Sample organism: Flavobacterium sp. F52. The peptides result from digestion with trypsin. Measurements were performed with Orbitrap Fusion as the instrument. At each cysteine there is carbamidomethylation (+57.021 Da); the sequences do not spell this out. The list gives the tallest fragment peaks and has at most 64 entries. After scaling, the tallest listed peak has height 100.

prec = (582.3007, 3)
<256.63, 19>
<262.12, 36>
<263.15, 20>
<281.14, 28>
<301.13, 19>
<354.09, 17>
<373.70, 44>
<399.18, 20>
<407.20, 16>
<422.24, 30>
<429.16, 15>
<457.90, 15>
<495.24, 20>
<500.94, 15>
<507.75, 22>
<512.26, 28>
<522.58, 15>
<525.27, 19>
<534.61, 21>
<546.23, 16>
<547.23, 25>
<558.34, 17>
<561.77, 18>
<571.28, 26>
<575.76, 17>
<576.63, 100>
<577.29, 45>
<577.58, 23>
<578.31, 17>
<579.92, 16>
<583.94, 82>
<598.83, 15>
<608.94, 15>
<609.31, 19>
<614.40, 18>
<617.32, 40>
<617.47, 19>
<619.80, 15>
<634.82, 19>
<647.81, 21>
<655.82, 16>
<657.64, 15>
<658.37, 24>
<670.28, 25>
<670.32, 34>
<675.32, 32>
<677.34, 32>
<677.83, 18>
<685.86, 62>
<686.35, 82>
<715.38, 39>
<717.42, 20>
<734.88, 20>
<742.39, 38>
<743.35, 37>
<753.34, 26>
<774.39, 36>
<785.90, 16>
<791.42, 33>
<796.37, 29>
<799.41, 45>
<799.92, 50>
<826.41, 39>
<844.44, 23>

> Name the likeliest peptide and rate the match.
1. FNIHYVQQGNHFLK (0.99)

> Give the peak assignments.
- 576.63: prec-NH3^3
- 685.86: y11^2
- 799.41: y13^2
- 617.32: y10^2
- 826.41: y7-NH3
- 715.38: y6
- 742.39: y12^2
- 743.35: b12^2
- 774.39: b6
- 675.32: b5
- 677.34: y11-NH3^2
- 422.24: y7^2
- 512.26: b4
- 658.37: y5
- 495.24: b4-NH3
- 399.18: int(NHF)
- 256.63: b4^2

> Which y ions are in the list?
y5, y6, y7, y10, y11, y12 and y13.

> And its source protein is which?
Tetratricopeptide repeat protein (NU08_2807, A0A444VXD7, Flavobacterium anhuiense), residues 164 to 177.

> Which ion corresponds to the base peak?
m/z 576.63 is prec-NH3^3: the whole peptide after loss of ammonia.